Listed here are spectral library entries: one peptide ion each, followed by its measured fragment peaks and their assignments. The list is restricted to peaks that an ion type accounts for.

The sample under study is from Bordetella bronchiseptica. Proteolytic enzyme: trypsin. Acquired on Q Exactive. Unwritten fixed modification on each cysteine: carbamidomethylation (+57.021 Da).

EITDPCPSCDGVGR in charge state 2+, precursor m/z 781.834
102.055	89	a_1
112.087	36	immonium R-NH3
129.103	126	internal GV-CO
133.043	59	immonium C(cam)
157.097	27	internal GV
167.082	34	internal PS-H2O
175.119	128	y_1
185.092	31	internal PS
199.071	33	internal TD-H2O
213.087	47	internal DP
215.139	812	a_2
217.083	136	internal TD
225.124	140	b_2-H2O
230.095	282	internal PC-CO
232.141	105	y_2
243.134	224	b_2
258.091	415	internal PC
326.173	129	b_3-H2O
344.181	53	b_3
373.118	66	internal DPC
388.230	419	y_4
441.195	54	b_4-H2O
552.732	105	y_10 2+
663.285	52	y_6
750.320	73	y_7
830.351	36	y_8-NH3
847.374	999	y_8
1007.398	101	y_9
1104.457	896	y_10
1219.476	82	y_11
1320.530	85	y_12
How sure: 99%

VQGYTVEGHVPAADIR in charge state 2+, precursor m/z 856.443
110.072	81	immonium H
136.076	71	immonium Y
158.093	51	y_1-NH3
175.119	237	y_1
186.087	62	internal QG
195.088	32	internal GH
211.108	82	b_2-NH3
228.134	231	b_2
268.127	24	b_3-NH3
271.177	30	y_2-NH3
285.156	210	b_3
288.203	999	y_2
294.155	27	internal GHV
304.129	56	internal GYT-H2O
322.140	52	internal GYT
349.149	28	internal QGY
355.161	47	internal PAAD
421.208	27	internal GYTV
423.197	49	internal VEGH
468.250	23	y_9 2+
531.255	41	b_5-H2O
532.246	25	b_5-NH3
549.268	32	b_5
625.323	27	y_6-NH3
642.357	590	y_6
741.423	139	y_7
742.871	28	y_14 2+
798.394	26	y_15-NH3 2+
878.479	122	y_8
935.509	231	y_9
943.461	83	a_9
971.462	146	b_9
1042.529	35	a_10
1064.546	227	y_10
1070.512	80	b_10
1163.614	118	y_11
1264.676	129	y_12
1424.681	29	b_14
1484.757	106	y_14
How sure: 99%

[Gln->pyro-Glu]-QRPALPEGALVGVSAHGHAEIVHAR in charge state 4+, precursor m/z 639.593
101.071	241	immonium Q
102.055	171	immonium E
110.072	999	immonium H
158.092	143	y_1-NH3
175.119	646	y_1
242.150	145	internal GAL
246.156	421	y_2
284.123	241	internal PEG
383.214	218	y_3
416.719	145	b_8 2+
482.282	206	y_4
549.313	758	b_5
563.793	181	y_10 2+
642.827	244	y_12 2+
692.370	149	y_13 2+
720.878	386	y_14 2+
770.409	260	y_15 2+
775.411	203	b_7
795.447	258	y_7
832.432	626	b_8
875.470	361	a_9
903.465	900	b_9
988.553	291	a_10
989.531	560	y_9
1016.550	483	b_10
1126.575	156	y_10
How sure: 99%

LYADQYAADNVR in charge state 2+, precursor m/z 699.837
101.072	110	immonium Q
112.088	23	immonium R-NH3
136.076	999	immonium Y
158.092	28	y_1-NH3
159.076	27	internal AD-CO
175.119	203	y_1
187.071	37	internal AD
207.113	72	internal YA-CO
235.107	77	internal YA
244.092	87	internal DQ
249.160	708	a_2
274.187	40	y_2
277.155	324	b_2
315.130	59	internal ADQ
348.193	43	b_3
350.135	63	internal YAD
371.206	28	y_3-NH3
388.231	237	y_3
407.156	23	internal DQY
463.221	36	b_4
478.194	45	internal YADQ
503.259	80	y_4
574.293	162	y_5
645.332	352	y_6
808.395	288	y_7
918.434	44	y_8-H2O
919.433	99	y_8-NH3
936.453	152	y_8
1051.479	190	y_9
1105.486	46	y_10-NH3
1122.521	320	y_10
1285.585	34	y_11
How sure: 99%

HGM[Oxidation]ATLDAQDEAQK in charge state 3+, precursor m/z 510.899
101.072	304	immonium Q
102.056	319	immonium E
110.072	999	immonium H
129.103	775	y_1-H2O
130.087	335	y_1-NH3
147.113	333	y_1
195.088	88	b_2
257.161	93	y_2-H2O
258.144	129	y_2-NH3
342.122	99	b_3
346.208	114	y_3
413.158	69	b_4
496.196	136	b_5-H2O
514.209	129	b_5
590.281	119	y_5
701.310	95	y_6-NH3
742.316	97	b_7
789.382	75	y_7
904.414	89	y_8
How sure: 99%

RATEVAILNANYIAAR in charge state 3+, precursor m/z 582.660
102.055	81	immonium E
112.087	48	immonium R-NH3
115.087	90	internal AA-CO
136.076	539	immonium Y
143.082	54	internal AA
157.133	77	internal AI-CO
158.092	196	y_1-NH3
175.119	438	y_1
185.128	101	internal AI
186.087	99	internal NA
200.140	48	internal LN-CO
228.134	146	internal LN
246.156	60	y_2
250.118	60	internal NY-CO
256.167	48	internal IAA
278.111	52	internal NY
299.171	59	internal LNA
300.167	65	y_3-NH3
317.192	259	y_3
341.218	56	internal ILN
349.150	73	internal ANY
430.280	216	y_4
458.234	235	b_4
557.305	289	b_5
593.338	172	y_5
600.348	249	a_6
611.316	51	b_6-NH3
628.341	999	b_6
707.384	331	y_6
713.430	344	a_7
741.424	713	b_7
778.424	238	y_7
826.511	101	a_8
854.507	105	b_8
875.433	148	y_8-NH3
892.463	399	y_8
988.521	108	y_9-NH3
1005.542	162	y_9
How sure: 99%